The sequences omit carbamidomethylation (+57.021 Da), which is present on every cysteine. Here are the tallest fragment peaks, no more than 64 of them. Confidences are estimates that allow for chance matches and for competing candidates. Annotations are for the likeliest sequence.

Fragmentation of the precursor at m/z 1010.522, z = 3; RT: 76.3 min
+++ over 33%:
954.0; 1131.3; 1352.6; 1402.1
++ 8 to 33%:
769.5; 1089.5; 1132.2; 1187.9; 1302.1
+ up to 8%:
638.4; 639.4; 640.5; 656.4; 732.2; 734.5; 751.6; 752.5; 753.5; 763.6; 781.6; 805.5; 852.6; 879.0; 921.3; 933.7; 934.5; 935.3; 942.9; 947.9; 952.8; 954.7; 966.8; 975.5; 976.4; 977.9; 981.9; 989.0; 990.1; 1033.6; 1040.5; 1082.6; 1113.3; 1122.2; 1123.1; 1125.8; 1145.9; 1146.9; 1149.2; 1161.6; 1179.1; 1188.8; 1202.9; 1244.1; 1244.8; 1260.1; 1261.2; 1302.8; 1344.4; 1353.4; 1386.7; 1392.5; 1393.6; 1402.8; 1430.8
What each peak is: 734.5 y6, 805.5 y7 +A, 934.5 y8 +E, 1161.6 y10 +QV, 1082.6 y19^2, 1131.3 y20^2 +P, 1187.9 y21^2 +L, 1302.1 y23^2 +DL, 1352.6 y24^2 +T, 1402.1 y25^2 +V, 656.4 b6, 769.5 b7 +L, 752.5 b7-NH3, 753.5 b7-NH3 M+1
Candidate peptides:
* NIVTDLLPALDSFERALQVEADNEQTK: very strong
Mods: none
Theoretical neutral mass: 3028.5353 Da
Share of listed intensity explained: 52%
Source protein: Protein GrpE (grpE, P15874)
Location: 84-110
Precursor neutral mass: 3028.544 Da

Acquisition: The sample analysed here came from Bacillus subtilis subsp. subtilis str. 168. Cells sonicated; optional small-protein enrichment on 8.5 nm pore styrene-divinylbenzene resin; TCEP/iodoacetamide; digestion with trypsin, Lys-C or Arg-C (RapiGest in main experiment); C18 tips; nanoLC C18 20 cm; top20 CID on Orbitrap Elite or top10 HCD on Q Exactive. Sample conditions: strain: 168 trp+; material: cells (intracellular proteins); extract: Lys-C digest; method: LTQ Orbitrap Elite, CID. The digesting enzyme was trypsin. MS2 fragmentation method: CID. Fragment masses are of low resolution, good to about 0.5 m/z.